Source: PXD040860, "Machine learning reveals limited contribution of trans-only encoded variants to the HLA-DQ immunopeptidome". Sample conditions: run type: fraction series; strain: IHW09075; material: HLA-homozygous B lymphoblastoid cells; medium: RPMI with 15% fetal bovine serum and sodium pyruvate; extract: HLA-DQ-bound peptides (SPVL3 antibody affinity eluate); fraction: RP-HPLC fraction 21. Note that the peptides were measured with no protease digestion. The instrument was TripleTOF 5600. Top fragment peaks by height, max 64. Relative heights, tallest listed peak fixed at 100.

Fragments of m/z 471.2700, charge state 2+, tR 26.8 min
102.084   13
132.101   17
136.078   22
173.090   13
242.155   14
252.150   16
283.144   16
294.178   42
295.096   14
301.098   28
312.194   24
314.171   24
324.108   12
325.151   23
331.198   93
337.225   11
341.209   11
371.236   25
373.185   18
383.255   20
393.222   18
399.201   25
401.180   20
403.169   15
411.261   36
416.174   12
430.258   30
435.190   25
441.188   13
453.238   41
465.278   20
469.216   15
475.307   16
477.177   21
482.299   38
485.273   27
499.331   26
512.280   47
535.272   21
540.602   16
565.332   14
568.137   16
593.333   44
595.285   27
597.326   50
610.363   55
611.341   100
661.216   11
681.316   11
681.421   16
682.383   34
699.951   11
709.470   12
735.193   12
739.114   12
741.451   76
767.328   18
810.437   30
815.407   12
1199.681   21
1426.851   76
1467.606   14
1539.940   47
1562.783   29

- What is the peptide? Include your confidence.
  1. AEPTIVAQL - 99%

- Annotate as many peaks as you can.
  y1 132.101 | y3 331.198 | y4 430.258 | y7 741.451 | b4 399.201 | b5 512.280 | b6 611.341 | b7 682.383 | b8 810.437 | y2-H2O 242.155 | y3-NH3 314.171 | b6-H2O 593.333 | a2 173.090 | int(PTI-H2O) 294.178 | int(PTI) 312.194 | int(PTIV) 411.261 | int(PTIVA) 482.299 | int(PTIVAQ) 610.363

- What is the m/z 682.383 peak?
  m/z 682.383 is b7: the first 7 residues (AEPTIVA), charge 1+.

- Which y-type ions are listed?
  y1, y3, y4 and y7.

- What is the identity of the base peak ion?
  mz=611.341; ion=b6; description=the first 6 residues (AEPTIV), charge 1+